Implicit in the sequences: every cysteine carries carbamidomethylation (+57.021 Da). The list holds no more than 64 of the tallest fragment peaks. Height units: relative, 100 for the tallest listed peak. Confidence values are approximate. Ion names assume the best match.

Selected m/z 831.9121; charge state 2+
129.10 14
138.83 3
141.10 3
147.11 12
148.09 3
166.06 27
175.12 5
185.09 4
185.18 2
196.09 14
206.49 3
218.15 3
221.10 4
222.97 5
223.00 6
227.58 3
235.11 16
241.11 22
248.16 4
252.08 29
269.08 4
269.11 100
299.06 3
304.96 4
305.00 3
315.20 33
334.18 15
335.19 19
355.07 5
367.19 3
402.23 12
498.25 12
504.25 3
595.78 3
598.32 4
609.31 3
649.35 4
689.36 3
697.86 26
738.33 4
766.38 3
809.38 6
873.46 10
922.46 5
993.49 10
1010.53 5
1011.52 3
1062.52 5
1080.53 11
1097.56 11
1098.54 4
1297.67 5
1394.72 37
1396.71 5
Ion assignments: 269.11 (b2), 1394.72 (y14), 315.20 (y3), 697.86 (y14²⁺), 241.11 (a2), 129.10 (y1-H2O), 147.11 (y1), 402.23 (y4), 1080.53 (y11-NH3), 1097.56 (y11), 873.46 (y9), 993.49 (y10-NH3), 1297.67 (y13), 1010.53 (y10), 185.09 (internal PS), 649.35 (y13²⁺), 218.15 (y2), 689.36 (y14-NH3²⁺), 766.38 (y15²⁺), 595.78 (b11²⁺)
Rank 1: MHPSLSHSEALASPAK 99%
PTMs: none | Chemical formula: C71H115N21O23S | Theoretical neutral mass: 1661.8195 Da | Precursor error: -5.9 ppm | Intensity explained: 58% | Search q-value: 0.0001 | From protein: Rapamycin-insensitive companion of mTOR (Rictor, Q6QI06) | Position in protein: 1340-1355 | Precursor neutral mass: 1661.810 Da | Residues the ladder does not order: S4-L5, S8-L11

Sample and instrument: Origin (species): Mus musculus. The sample: material: male germ cells; fraction: fraction 3. Proteins were proteolysed with trypsin. Acquisition: HCD on Q Exactive HF.